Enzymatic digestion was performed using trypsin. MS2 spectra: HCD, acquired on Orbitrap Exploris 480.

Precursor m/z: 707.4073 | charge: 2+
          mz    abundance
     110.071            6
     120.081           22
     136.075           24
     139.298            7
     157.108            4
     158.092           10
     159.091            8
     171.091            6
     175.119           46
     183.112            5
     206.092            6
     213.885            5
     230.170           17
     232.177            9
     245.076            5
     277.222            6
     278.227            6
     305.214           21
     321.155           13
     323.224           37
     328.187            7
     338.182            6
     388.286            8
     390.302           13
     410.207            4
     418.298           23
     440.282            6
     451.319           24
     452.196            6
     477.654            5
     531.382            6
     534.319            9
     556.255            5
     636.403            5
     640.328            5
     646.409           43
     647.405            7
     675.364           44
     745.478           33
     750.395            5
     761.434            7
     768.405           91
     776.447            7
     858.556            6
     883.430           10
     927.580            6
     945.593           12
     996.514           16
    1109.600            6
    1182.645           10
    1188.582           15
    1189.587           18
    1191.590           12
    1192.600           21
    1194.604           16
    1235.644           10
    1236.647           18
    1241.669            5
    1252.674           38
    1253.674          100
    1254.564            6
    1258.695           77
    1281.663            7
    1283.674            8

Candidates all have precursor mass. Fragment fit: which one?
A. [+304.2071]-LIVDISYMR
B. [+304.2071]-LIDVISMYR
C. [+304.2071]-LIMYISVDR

The answer is B. Per candidate, the matched b and y ions number 9 for A, 12 for B and 5 for C.

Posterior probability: 0.99
Fragment assignments: y1 (175.119), y2 (338.182), y4 (556.255), y6 (768.405), y7 (883.430), y8 (996.514), b1 (418.298), b2 (531.382), b3 (646.409), b4 (745.478), b5 (858.556), b6 (945.593), y1-H2O (157.108), y1-NH3 (158.092), y2-NH3 (321.155), y3-NH3 (452.196), y6-H2O (750.395), b6-H2O (927.580), a1 (390.302), int IDV (328.187), imm. Y (136.075), intact tag (305.214)